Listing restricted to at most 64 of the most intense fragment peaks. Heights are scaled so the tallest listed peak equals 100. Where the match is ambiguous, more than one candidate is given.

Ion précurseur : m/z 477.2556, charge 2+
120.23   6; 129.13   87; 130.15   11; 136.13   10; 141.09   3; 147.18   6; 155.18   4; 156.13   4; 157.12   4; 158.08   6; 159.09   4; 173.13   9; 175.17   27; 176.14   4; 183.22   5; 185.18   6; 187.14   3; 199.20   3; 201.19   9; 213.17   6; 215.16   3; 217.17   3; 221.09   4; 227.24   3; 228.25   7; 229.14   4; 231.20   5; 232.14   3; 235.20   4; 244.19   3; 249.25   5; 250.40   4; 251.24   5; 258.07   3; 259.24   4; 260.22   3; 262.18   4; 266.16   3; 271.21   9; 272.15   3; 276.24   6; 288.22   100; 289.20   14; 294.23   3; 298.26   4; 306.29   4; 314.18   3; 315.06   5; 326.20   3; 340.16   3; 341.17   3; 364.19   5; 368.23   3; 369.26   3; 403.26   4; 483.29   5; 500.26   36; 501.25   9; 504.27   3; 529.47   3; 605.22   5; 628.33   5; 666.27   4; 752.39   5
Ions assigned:
157.12 → y1-18
158.08 → y1-17
175.17 → y1
271.21 → y2-17
288.22 → y2
326.20 → b3
403.26 → y3
483.29 → y4-17
500.26 → y4
501.25 → y4 M+1
628.33 → y5
666.27 → b6
Assignment: [-17.0265]-QDVKPDIR
Estimated probability: 99%
Modifications: cyclisation to pyroglutamate on the N-terminus
Chemical formula: C41H68N12O14
Calculated mass: 952.4978 Da
Matched intensity: 40%
Backbone bonds with an ion: 5 of 7
From protein: Membrane-associated guanylate kinase, WW and PDZ domain-containing protein 2 (Magi2, Q9WVQ1)
Organism: Mus musculus

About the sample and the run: The sample originates from Mus musculus. The sample: material: spinal cord lysate; extract: SDS-PAGE gel slice, in-gel trypsin digest. Instrument | Orbitrap Fusion Lumos. Expect fragment mass errors of up to 0.5 m/z.